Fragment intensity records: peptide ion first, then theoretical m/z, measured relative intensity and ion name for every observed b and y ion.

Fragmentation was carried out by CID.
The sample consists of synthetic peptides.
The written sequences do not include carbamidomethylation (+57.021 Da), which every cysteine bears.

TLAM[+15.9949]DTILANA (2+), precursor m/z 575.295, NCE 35
204.098	32	y2
275.135	11	y3
388.219	39	y4
433.212	7	b4
501.303	89	y5
548.238	29	b5
649.286	25	b6
762.370	57	b7
875.454	82	b8
935.450	7	y9
946.491	100	b9

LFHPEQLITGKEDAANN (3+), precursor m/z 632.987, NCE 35
247.104	5	y2
318.141	2	y3
376.690	1	b6^2
389.178	2	y4
398.219	3	b3
433.232	10	b7^2
460.209	6	y9^2
489.774	21	b8^2
504.205	2	y5
516.751	2	y10^2
540.298	23	b9^2
568.809	2	b10^2
573.293	1	y11^2
624.314	11	b5
697.377	3	b12^2
750.370	1	y14^2
752.373	4	b6
754.891	14	b13^2
761.342	2	y7
790.409	26	b14^2
818.364	8	y8
818.900	5	y15^2
825.928	68	b15^2
865.457	17	b7
882.949	100	b16^2
919.412	15	y9
978.541	10	b8
1079.588	2	b9

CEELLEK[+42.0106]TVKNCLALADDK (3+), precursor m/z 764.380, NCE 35
262.140	10	y2
290.081	8	b2
373.208	1	y7^2
377.167	3	y3
419.123	13	b3
448.204	6	y4
510.245	1	y9^2
523.247	2	b8^2
532.207	7	b4
561.288	7	y5
572.781	2	b9^2
574.292	10	y10^2
623.827	5	y11^2
632.325	14	y6
636.829	2	b10^2
645.291	5	b5
674.350	9	y12^2
693.850	4	b11^2
745.409	19	y7
773.866	2	b12^2
774.334	2	b6
823.925	35	y14^2
830.408	5	b13^2
865.926	5	b14^2
880.467	42	y15^2
905.440	5	y8
922.468	3	b15^2
937.009	48	y16^2
944.439	4	b7
957.987	3	b16^2
1001.530	100	y17^2
1015.500	4	b17^2
1019.483	16	y9
1045.487	3	b8
1066.051	7	y18^2
1073.014	2	b18^2
1144.555	4	b9
1147.578	2	y10
1246.646	1	y11
1347.694	1	y12

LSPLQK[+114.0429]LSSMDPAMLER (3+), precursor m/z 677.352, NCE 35
201.123	4	b2
304.162	4	y2
358.692	31	y6^2
391.232	2	b6^2
411.260	6	b4
416.205	6	y7^2
417.246	12	y3
447.774	4	b7^2
481.725	10	y8^2
491.290	10	b8^2
525.241	4	y9^2
534.806	8	b9^2
539.319	16	b5
548.286	16	y4
568.757	10	y10^2
600.326	12	b10^2
619.323	10	y5
625.299	12	y11^2
657.840	45	b11^2
706.366	6	b12^2
716.376	100	y6
741.885	4	b13^2
746.368	12	y12^2
781.457	14	b6
807.405	6	b14^2
810.398	12	y13^2
831.403	45	y7
863.947	2	b15^2
866.940	6	y14^2
894.541	20	b7
915.466	57	y15^2
928.468	4	b16^2
958.982	12	y16^2
962.443	10	y8
981.573	6	b8
1049.475	12	y9
1068.605	2	b9
1136.507	10	y10
1314.672	4	b11

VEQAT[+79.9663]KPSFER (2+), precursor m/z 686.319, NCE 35
229.118	4	b2
304.162	2	y2
357.177	10	b3
382.208	5	y6^2
428.214	7	b4
451.230	3	y3
472.716	2	y7^2
538.262	5	y4
572.263	8	y9^2
609.228	1	b5
635.315	100	y5
636.785	22	y10^2
737.323	8	b6
763.410	40	y6
944.424	4	y7
1015.461	3	y8
1068.476	2	b9
1197.519	4	b10

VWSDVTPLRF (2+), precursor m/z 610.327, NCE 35
286.155	43	b2
322.187	6	y2
373.187	6	b3
435.271	7	y3
488.214	11	b4
527.788	37	b9^2
532.324	68	y4
560.793	11	y9^2
587.282	36	b5
633.372	75	y5
688.330	20	b6
732.440	15	y6
847.467	16	y7
898.467	3	b8
934.499	100	y8
1054.568	3	b9
1120.579	2	y9